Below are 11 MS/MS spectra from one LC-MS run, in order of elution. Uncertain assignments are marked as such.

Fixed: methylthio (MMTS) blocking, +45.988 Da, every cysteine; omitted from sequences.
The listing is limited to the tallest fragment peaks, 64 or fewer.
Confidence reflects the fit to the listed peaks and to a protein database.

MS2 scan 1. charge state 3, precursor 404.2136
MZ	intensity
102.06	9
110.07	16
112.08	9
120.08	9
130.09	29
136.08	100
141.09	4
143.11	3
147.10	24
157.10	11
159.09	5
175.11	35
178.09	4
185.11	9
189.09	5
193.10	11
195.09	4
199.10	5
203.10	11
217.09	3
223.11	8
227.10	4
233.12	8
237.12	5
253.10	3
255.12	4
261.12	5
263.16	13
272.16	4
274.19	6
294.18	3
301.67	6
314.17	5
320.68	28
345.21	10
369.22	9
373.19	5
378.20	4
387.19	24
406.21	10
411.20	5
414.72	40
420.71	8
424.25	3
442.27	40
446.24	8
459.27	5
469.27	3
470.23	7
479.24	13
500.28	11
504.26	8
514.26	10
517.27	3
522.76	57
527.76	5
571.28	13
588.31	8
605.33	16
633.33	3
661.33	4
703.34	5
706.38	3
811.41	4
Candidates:
* RALDDDRPPR (0.45)
* RGLDEDRPPR (0.10)
Observed mass: 1209.619 Da
Matched peaks for the leading candidate:
ion	m/z
y5 2+	320.68
b5	571.28
y4 2+	263.16
y3	369.22
b8 2+	470.23
y9 2+	527.76
y6 2+	378.20

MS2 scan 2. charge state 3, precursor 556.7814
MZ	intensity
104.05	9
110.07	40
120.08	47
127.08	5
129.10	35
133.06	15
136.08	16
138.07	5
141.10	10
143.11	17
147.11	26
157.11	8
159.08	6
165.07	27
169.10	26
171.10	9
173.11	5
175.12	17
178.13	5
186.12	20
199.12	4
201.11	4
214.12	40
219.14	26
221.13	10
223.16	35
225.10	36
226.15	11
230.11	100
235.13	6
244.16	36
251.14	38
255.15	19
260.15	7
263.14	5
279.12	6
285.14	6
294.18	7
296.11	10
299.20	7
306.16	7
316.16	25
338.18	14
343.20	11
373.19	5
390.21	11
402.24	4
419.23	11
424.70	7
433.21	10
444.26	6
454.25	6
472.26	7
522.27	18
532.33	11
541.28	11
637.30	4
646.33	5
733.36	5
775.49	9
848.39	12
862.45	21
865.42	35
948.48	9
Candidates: unidentified
Observed mass: 1667.322 Da

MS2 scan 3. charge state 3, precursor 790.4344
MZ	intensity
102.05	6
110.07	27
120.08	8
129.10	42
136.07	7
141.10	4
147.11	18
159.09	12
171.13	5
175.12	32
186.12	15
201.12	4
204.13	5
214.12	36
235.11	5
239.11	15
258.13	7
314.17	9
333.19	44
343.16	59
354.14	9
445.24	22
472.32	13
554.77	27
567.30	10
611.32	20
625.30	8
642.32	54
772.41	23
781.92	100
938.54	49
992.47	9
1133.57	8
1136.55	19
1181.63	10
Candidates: unidentified
Observed mass: 2368.281 Da

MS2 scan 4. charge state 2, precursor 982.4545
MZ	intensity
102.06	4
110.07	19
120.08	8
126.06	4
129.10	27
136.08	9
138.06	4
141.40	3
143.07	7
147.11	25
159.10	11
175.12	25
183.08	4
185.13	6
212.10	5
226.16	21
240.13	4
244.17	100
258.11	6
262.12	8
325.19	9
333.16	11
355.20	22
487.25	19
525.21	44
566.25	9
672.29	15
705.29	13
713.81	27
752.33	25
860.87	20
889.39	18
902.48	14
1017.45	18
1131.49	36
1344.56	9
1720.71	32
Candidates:
* [Gln->pyro-Glu]-QFEHLNHQNPDTFEPK (0.99)
Mods: cyclisation to pyroglutamate on the N-terminus
Monoisotopic mass: 1962.8860 Da
Explained intensity: 74%
Observed mass: 1962.894 Da
Order taken from the database: Q1-H4, L5-N6, P10-D11, T12-E14
Matched peaks:
ion	m/z
y2	244.17
b4	525.21
b9	1131.49
b14	1720.71
b12-H2O 2+	713.81
y1-H2O	129.10
y1	147.11
b6	752.33
y3-H2O	355.20
y2-H2O	226.16
b14 2+	860.87
imm H	110.07
b7	889.39
b8	1017.45
b11 2+	672.29
b9 2+	566.25
imm F	120.08
internal-NP	212.10
imm E	102.06

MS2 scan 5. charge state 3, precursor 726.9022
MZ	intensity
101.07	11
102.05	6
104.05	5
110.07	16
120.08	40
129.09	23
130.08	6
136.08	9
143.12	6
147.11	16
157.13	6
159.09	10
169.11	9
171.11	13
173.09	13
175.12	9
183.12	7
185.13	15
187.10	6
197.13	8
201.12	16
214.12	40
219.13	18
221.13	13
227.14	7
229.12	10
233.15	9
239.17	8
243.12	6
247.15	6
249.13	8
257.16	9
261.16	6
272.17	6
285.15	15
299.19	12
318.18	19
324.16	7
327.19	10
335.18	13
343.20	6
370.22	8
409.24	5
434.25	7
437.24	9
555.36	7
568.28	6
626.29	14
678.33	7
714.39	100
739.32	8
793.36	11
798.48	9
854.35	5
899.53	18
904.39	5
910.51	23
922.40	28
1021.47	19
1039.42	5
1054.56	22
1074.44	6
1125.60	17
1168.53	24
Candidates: no peptide assigned
Observed mass: 2177.685 Da
Part of the spectrum fits: GGVIAGSPVPPEIMK, charge 2, m/z 726.40; its peaks: b3 214.12, y6 714.39, y8 910.51, y10 1054.56, y11 1125.60

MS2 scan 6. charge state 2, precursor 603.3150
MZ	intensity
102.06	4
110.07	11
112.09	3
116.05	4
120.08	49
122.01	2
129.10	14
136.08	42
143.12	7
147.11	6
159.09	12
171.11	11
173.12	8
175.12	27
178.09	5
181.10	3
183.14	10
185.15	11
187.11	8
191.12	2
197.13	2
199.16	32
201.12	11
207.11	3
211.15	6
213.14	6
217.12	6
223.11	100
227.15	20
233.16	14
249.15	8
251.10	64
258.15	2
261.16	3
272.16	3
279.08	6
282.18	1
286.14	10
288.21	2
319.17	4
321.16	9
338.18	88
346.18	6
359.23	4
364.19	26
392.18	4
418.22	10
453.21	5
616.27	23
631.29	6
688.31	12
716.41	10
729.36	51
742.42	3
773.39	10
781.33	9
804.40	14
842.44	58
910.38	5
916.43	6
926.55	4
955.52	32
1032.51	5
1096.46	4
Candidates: unassigned
Observed mass: 1204.615 Da

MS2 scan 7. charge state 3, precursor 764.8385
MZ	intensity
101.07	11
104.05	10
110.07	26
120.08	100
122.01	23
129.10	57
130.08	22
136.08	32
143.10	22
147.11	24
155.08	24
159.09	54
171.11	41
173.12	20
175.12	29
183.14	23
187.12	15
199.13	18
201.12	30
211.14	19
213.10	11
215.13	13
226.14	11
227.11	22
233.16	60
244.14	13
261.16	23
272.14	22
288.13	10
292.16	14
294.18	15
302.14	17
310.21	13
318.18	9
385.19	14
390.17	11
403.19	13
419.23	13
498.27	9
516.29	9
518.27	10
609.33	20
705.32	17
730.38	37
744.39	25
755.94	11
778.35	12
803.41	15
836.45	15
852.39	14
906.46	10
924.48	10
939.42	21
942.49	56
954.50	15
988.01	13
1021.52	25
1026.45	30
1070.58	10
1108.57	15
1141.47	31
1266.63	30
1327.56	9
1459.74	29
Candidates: unknown
Observed mass: 2291.494 Da

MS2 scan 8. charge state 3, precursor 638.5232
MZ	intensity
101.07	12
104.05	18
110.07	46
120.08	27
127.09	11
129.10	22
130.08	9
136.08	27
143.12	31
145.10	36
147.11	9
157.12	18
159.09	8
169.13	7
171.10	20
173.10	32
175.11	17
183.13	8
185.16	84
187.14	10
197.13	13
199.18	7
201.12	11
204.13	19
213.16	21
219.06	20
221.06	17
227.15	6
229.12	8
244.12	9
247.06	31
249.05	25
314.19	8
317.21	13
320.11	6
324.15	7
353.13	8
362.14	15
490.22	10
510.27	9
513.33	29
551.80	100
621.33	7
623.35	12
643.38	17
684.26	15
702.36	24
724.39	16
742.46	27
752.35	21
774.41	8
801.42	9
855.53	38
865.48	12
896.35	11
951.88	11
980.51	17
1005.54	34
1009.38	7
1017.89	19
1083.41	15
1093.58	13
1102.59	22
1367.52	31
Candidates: no peptide assigned
Observed mass: 1912.548 Da

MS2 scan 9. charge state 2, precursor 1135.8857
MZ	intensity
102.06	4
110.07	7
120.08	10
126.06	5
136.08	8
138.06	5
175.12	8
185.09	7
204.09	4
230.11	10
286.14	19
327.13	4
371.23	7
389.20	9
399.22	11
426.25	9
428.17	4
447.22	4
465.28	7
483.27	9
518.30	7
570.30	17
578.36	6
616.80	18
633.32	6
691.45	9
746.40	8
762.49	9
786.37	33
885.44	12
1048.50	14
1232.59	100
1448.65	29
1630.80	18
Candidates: no reliable match
Observed mass: 2269.757 Da

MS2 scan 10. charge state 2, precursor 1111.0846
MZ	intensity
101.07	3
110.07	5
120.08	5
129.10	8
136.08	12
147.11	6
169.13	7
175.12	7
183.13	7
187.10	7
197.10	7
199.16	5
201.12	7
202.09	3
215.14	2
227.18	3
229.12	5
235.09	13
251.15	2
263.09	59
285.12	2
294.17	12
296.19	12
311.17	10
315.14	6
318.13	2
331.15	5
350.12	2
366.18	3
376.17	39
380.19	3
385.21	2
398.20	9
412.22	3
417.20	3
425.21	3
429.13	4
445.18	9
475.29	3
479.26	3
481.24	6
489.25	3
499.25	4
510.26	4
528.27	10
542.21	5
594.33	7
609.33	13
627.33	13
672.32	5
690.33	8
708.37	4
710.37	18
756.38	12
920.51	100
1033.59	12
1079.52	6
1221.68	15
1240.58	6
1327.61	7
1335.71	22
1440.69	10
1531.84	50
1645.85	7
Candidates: none found
Observed mass: 2220.155 Da

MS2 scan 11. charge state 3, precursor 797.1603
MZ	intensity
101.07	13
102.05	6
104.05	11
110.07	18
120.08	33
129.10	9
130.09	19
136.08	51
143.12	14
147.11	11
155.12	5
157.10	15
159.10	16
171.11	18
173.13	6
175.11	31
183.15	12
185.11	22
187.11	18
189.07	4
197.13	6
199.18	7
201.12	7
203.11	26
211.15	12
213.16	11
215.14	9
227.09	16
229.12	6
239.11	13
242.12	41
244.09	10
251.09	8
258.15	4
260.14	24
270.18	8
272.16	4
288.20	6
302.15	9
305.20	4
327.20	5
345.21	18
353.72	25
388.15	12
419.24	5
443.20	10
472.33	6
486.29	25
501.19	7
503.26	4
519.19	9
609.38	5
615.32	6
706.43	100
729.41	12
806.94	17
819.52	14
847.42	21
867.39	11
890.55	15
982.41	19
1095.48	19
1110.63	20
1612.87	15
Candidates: unknown
Observed mass: 2388.459 Da

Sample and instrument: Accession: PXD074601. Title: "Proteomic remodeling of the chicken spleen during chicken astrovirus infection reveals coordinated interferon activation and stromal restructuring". Organism of origin: Gallus gallus. Experimental condition: strain: specific-pathogen-free White Leghorn; material: spleen; time: 4 days post-infection. Digestion enzyme: trypsin. Which instrument? Q Exactive.